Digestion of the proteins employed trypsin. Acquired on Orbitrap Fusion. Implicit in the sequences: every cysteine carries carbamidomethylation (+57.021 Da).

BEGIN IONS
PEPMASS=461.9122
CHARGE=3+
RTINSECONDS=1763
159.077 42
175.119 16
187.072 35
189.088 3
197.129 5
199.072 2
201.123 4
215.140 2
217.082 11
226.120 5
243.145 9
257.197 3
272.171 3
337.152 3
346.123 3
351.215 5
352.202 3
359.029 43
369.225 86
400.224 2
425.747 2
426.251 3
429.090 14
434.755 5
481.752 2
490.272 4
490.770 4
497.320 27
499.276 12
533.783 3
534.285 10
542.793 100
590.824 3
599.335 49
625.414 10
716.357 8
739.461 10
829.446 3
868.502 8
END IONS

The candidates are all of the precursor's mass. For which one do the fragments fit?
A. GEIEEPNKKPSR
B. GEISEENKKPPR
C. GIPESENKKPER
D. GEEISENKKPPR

GEISEENKKPPR, candidate B.

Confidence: very high
Fragment matches: y9++ = 542.793, y3 = 369.225, y10++ = 599.335, a2 = 159.077, b2 = 187.072, y4 = 497.320, y1 = 175.119, y8++ = 499.276, internal-SE = 217.082, y6 = 739.461, y5 = 625.414, internal-NK = 243.145, y7 = 868.502, y3-H2O = 351.215, y7++ = 434.755, y8-H2O++ isotope = 490.770, y8-H2O++ = 490.272, internal-IS = 201.123, internal-SEE = 346.123, y9-H2O++ = 533.783, y10-NH3++ = 590.824, internal-KK = 257.197, y3-NH3 = 352.202, internal-SE-CO = 189.088, y2 = 272.171, y7-H2O++ = 425.747, internal-SE-H2O = 199.072